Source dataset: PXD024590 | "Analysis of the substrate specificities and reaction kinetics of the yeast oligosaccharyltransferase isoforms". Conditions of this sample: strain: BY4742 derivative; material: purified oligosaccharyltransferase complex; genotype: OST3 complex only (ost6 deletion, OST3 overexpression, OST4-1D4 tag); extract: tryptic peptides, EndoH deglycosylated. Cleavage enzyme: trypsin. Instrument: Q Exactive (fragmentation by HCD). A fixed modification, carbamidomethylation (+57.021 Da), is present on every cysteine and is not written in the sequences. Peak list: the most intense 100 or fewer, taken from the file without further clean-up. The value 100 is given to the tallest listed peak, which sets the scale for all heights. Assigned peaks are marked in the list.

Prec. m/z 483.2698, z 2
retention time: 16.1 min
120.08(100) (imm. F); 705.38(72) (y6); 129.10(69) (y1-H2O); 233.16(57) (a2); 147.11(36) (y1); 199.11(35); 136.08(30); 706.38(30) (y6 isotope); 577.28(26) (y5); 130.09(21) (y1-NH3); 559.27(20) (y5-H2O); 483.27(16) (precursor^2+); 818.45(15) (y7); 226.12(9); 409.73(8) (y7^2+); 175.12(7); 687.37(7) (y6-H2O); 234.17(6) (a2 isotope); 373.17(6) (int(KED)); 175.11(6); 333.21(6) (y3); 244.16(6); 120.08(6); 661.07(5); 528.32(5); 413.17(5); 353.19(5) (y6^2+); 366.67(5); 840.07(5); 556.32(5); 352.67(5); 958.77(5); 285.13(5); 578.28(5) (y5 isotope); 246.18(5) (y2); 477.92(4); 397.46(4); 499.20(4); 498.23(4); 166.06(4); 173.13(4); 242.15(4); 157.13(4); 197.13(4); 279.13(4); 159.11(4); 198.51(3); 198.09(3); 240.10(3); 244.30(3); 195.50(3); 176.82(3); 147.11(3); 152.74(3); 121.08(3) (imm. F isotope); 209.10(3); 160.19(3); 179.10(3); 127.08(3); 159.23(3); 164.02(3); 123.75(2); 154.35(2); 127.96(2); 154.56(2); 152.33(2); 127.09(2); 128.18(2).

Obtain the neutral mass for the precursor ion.
It comes to 964.525 Da, via (m/z − 1.00728) × 2.

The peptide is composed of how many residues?
It has 8 residues.

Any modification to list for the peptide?
The answer is no.

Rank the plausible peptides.
  FLKEDSVK (confidence 99%)

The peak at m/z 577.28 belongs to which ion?
The peak at m/z 577.28 is the ion y5, which here means the last 5 residues (EDSVK), charge 1+.